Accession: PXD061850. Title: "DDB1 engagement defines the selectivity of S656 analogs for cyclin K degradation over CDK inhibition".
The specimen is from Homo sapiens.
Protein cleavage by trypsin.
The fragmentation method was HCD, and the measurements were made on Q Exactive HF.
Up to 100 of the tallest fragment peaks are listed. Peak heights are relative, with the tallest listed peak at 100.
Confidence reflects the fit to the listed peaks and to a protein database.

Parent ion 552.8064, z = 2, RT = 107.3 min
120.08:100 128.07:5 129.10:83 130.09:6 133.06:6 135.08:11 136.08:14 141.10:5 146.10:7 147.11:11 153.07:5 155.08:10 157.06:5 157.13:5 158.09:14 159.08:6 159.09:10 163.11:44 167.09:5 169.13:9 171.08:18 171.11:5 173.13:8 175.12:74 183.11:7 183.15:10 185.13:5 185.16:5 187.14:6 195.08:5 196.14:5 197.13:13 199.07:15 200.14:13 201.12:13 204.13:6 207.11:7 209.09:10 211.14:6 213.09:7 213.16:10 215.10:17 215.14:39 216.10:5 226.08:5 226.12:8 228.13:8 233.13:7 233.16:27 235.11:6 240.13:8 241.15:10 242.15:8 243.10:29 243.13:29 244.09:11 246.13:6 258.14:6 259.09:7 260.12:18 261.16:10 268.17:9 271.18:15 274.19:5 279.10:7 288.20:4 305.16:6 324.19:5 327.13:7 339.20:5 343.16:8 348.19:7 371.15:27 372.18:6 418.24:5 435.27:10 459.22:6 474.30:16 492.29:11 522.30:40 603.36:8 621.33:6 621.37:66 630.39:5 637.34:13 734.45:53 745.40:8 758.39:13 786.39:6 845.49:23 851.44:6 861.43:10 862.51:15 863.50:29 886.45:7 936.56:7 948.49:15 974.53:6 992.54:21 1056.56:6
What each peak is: y1 +R = 175.12, y2 +L = 288.20, y3 +F = 435.27, y4 +S = 522.30, y5 +V = 621.37, y6 +L = 734.45, y7 +Q = 862.51, b1 +[Delta:H(2)C(2)]-T = 128.07, b2 +D = 243.10, b3 +Q = 371.15, y1-NH3 = 158.09, y2-NH3 = 271.18, y3-NH3 = 418.24, y5-H2O = 603.36, y7-NH3 = 845.49, a2 = 215.10, a3 = 343.16, SFL internal = 348.19, imm. F = 120.08
Peptide: [Delta:H(2)C(2)]-TDQLVSFLR 90%
Error: +0.7 ppm; Cleavages seen: 8 of 8; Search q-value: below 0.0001; Protein: Serine/threonine-protein phosphatase 6 regulatory subunit 1 (PPP6R1, Q9UPN7); Residues: 136-144; Organism: Homo sapiens; Measured neutral mass: 1103.598 Da